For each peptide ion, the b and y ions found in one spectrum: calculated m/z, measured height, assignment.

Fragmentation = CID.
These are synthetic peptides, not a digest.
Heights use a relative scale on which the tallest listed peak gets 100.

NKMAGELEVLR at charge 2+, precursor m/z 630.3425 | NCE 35
243.145; 15 [b2+]
288.203; 5 [y2+]
374.186; 27 [b3+]
387.271; 10 [y3+]
445.223; 19 [b4+]
502.244; 3 [b5+]
516.314; 7 [y4+]
573.321; 11 [y10++]
744.371; 4 [b7+]
758.441; 7 [y6+]
815.462; 49 [y7+]
873.413; 5 [b8+]
886.499; 100 [y8+]
972.482; 3 [b9+]
1017.540; 86 [y9+]
1085.566; 5 [b10+]

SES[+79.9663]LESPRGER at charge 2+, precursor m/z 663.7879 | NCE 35
217.082; 2 [b2+]
304.162; 3 [y2+]
307.672; 3 [y5++]
351.188; 44 [y6++]
361.183; 19 [y3+]
384.080; 3 [b3+]
415.709; 36 [y7++]
472.251; 100 [y8++]
497.164; 5 [b4+]
512.211; 1 [b9++]
517.284; 3 [y4+]
555.751; 82 [y9++]
576.732; 6 [b10++]
614.337; 23 [y5+]
620.272; 4 [y10++]
626.207; 23 [b5+]
701.369; 71 [y6+]
713.239; 5 [b6+]
830.411; 8 [y7+]
943.496; 4 [y8+]
966.393; 11 [b8+]
1023.414; 2 [b9+]
1152.457; 11 [b10+]

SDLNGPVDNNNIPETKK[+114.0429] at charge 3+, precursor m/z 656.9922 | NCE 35
261.156; 1 [y1+]
316.150; 3 [b3+]
358.701; 29 [y5++]
415.243; 2 [y6++]
430.193; 6 [b4+]
487.215; 3 [b5+]
490.298; 4 [y3+]
584.267; 4 [b6+]
586.307; 2 [y9++]
619.341; 6 [y4+]
643.820; 4 [y10++]
683.336; 4 [b7+]
716.394; 100 [y5+]
741.881; 18 [y12++]
770.392; 30 [y13++]
798.363; 3 [b8+]
827.413; 16 [y14++]
829.478; 2 [y6+]
883.955; 16 [y15++]
1140.492; 12 [b11+]
1253.576; 5 [b12+]

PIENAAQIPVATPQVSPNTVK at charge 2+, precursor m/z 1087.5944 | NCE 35
454.230; 2 [b4+]
525.267; 3 [b5+]
558.325; 3 [y5+]
596.304; 4 [b6+]
645.357; 6 [y6+]
724.362; 9 [b7+]
725.917; 3 [y14++]
744.425; 1 [y7+]
837.446; 41 [b8+]
969.536; 19 [y9+]
1033.568; 5 [b10+]
1070.584; 10 [y10+]
1104.605; 3 [b11+]
1141.621; 8 [y11+]
1205.652; 8 [b12+]
1240.690; 1 [y12+]
1337.742; 100 [y13+]
1450.826; 10 [y14+]
1529.832; 4 [b15+]
1578.885; 3 [y15+]
1616.864; 2 [b16+]
1649.922; 2 [y16+]

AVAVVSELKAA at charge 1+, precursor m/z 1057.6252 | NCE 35
341.218; 3 [b4+]
402.271; 1 [y4+]
440.287; 10 [b5+]
531.314; 1 [y5+]
618.346; 4 [y6+]
656.361; 11 [b7+]
717.414; 3 [y7+]
769.445; 30 [b8+]
816.483; 2 [y8+]
887.520; 3 [y9+]
897.540; 11 [b9+]
968.578; 100 [b10+]
986.588; 2 [y10+]

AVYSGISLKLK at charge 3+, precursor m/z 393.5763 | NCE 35
171.113; 7 [b2+]
379.760; 1 [y7++]
423.276; 4 [y8++]
504.808; 100 [y9++]
554.342; 2 [y10++]

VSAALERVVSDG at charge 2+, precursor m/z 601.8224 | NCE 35
191.066; 3 [y2+]
278.098; 26 [y3+]
329.182; 3 [b4+]
377.167; 8 [y4+]
413.743; 6 [b8++]
442.266; 5 [b5+]
463.277; 14 [b9++]
476.235; 4 [y5+]
506.793; 11 [b10++]
508.772; 3 [y10++]
564.306; 29 [b11++]
571.309; 4 [b6+]
632.336; 6 [y6+]
727.410; 6 [b7+]
761.379; 16 [y7+]
826.478; 26 [b8+]
874.463; 9 [y8+]
925.547; 100 [b9+]
945.500; 4 [y9+]
1012.579; 10 [b10+]
1016.537; 4 [y10+]

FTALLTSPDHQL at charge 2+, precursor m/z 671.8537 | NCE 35
260.160; 1 [y2+]
320.160; 2 [b3+]
397.219; 1 [y3+]
399.193; 2 [y7++]
433.245; 6 [b4+]
512.246; 4 [y4+]
542.277; 6 [b10++]
546.329; 16 [b5+]
547.796; 10 [y10++]
598.320; 23 [y11++]
606.306; 100 [b11++]
609.299; 26 [y5+]
647.376; 7 [b6+]
696.331; 26 [y6+]
734.408; 5 [b7+]
797.379; 36 [y7+]
910.463; 15 [y8+]
1023.547; 5 [y9+]
1083.547; 3 [b10+]
1094.584; 5 [y10+]
1211.605; 1 [b11+]